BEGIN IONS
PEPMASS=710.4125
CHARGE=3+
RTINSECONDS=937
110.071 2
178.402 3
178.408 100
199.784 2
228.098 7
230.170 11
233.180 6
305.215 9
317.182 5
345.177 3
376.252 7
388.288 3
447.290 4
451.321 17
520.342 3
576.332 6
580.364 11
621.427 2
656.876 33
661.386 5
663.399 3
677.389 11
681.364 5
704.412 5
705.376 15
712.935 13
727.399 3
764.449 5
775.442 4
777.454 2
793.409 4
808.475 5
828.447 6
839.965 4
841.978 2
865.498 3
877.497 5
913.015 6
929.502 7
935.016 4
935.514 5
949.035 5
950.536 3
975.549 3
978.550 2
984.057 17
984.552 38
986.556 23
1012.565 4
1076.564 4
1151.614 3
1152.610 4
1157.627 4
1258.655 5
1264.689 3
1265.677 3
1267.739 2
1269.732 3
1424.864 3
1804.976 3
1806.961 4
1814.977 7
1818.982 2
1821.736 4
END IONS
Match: [+304.2071]-AAEEPSK[+304.2071]VEEK[+304.2071] (99%)
Mods: a TMTpro tag on the N-terminus, a TMTpro tag on K7 and a TMTpro tag on K11 | Monoisotopic mass: 2128.2197 Da | Explained intensity: 23% | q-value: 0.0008 | Protein match: Myristoylated alanine-rich C-kinase substrate (MARCKS, P29966) | Location: 257-267 | Protein's organism: Homo sapiens | Residues the ladder does not order: P5-K7, V8-E9
Ions assigned:
m/z 451.321: y1
m/z 705.376: b4
m/z 712.935: y7^2
m/z 580.364: y2
m/z 305.215: whole tag
m/z 376.252: b1
m/z 576.332: b3
m/z 808.475: y4
m/z 661.386: b7^2
m/z 704.412: precursor-18^3
m/z 877.497: y10^2
m/z 447.290: b2
m/z 839.965: b10^2
m/z 775.442: b9^2
m/z 1424.864: y7
m/z 777.454: y8^2
m/z 841.978: y9^2

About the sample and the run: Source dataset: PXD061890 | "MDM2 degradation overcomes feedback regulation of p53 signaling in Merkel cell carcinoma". Origin (species): Homo sapiens. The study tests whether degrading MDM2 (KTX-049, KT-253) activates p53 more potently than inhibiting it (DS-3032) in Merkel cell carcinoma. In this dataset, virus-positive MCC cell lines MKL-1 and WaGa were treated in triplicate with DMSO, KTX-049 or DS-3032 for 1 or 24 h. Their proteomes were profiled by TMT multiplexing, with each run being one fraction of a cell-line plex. Proteolysis was carried out with trypsin. For these measurements the instrument was Orbitrap Fusion Lumos and fragmentation was done by HCD.